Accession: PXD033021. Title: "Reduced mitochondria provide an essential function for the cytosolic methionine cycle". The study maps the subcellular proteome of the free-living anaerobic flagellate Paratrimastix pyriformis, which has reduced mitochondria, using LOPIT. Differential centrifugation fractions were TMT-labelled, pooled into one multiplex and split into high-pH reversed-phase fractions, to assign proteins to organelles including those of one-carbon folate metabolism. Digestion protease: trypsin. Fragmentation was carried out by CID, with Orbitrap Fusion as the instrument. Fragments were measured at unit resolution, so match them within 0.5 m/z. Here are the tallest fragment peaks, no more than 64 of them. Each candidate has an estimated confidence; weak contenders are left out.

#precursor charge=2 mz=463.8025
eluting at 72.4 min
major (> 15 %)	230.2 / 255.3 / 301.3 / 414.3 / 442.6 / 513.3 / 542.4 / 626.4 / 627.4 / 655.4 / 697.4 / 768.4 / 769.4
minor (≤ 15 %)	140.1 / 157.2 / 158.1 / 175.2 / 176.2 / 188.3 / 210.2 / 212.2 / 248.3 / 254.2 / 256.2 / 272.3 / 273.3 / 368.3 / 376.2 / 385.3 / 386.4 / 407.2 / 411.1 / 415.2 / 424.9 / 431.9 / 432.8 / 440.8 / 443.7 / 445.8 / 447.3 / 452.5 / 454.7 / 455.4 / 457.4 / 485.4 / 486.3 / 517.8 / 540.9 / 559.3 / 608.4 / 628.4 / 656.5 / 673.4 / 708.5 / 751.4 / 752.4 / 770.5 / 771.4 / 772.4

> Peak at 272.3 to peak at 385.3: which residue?
The interval measures 113.0 and matches leucine or isoleucine (L/I), residue mass 113.1.

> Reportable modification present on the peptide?
Yes, as follows: a TMT 6/10/11-plex tag on the N-terminus.

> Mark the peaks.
{"158.1": "y1-NH3", "175.2": "y1", "272.3": "y2", "301.3": "b1", "385.3": "y3", "386.4": "a2", "414.3": "b2", "415.2": "b2 isotope", "454.7": "parent-H2O 2+", "485.4": "b3", "486.3": "b3 isotope", "513.3": "y5", "542.4": "b4", "608.4": "y6-H2O", "626.4": "y6", "655.4": "b5", "656.5": "b5 isotope", "752.4": "b6"}

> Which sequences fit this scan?
1) (tmt)-ALAGLPR [99%]

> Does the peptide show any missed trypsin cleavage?
None present.

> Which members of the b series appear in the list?
b1, b2, b3, b4, b5 and b6.

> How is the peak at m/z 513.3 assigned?
m/z 513.3 = y5; the last 5 residues (AGLPR), charge 1+.

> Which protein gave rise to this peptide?
Uncharacterized protein (PAPYR_7851, A0ABQ8UGK6), residues 685 to 691; number of other genes with the same peptide: 2.